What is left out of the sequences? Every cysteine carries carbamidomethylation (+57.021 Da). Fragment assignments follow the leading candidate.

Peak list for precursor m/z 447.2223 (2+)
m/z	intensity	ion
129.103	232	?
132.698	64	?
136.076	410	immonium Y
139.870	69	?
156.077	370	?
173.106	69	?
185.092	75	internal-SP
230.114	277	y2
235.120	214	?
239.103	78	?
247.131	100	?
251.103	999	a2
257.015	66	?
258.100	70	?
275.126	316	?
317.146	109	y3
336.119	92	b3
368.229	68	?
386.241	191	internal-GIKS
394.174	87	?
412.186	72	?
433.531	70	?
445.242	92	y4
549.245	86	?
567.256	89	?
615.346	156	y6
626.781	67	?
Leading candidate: DYGIKSPN
Match probability: 99%
Other candidates: -
PTMs: none; Calculated monoisotopic mass: 892.4290 Da; Mass error: +1.1 ppm; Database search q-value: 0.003; Observed mass: 892.430 Da; Specificity: one end was not made by the enzyme; Order not shown by the fragments: D1-Y2, P7-N8

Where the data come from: Proteolysis was carried out with Asp-N. For these measurements the instrument was Orbitrap Exploris 480 and fragmentation was done by HCD.